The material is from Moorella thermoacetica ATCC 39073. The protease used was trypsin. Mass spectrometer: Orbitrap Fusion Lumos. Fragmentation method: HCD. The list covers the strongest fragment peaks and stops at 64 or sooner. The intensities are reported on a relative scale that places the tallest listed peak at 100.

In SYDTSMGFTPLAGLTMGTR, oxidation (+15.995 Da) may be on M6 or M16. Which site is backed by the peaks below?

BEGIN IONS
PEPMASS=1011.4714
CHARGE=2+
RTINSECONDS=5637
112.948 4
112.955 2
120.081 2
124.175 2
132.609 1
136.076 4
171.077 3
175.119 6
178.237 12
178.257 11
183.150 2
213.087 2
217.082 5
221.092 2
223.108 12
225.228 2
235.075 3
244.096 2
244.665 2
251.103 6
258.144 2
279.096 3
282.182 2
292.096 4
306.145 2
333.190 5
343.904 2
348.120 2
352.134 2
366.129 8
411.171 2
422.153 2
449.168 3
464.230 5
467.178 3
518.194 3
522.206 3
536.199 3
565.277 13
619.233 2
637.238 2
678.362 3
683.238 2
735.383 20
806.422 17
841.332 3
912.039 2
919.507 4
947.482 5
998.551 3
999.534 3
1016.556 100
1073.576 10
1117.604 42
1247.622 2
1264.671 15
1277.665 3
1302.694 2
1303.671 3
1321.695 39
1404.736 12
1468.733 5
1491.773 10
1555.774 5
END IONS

Modification site M6, peptide SYDTSM(+15.99)GFTPLAGLTMGTR. What is seen for y(10) at 1016.556, y(11) at 1117.604 and y(13) at 1321.695 fits M6 and does not fit M16.

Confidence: very strong, 99%
Ion assignments: 120.08 imm. F; 136.08 imm. Y; 175.12 y(1); 217.08 internal DT; 223.11 a(2); 235.08 internal SM(+15.99); 251.10 b(2); 279.10 internal YD; 282.18 internal PLA; 292.10 internal SM(+15.99)G; 306.15 internal GFT; 333.19 y(3); 348.12 b(3)-H2O; 352.13 internal M(+15.99)GF; 366.13 b(3); 449.17 b(4)-H2O; 464.23 y(4); 467.18 b(4); 536.20 b(5)-H2O; 565.28 y(5); 678.36 y(6); 683.24 b(6)-H2O; 735.38 y(7); 806.42 y(8); 841.33 b(8)-CH4SO; 919.51 y(9); 998.55 y(10)-H2O; 999.53 y(10)-NH3; 1016.56 y(10); 1117.60 y(11); 1264.67 y(12); 1321.70 y(13); 1404.74 y(14)-CH4SO; 1468.73 y(14); 1491.77 y(15)-CH4SO; 1555.77 y(15)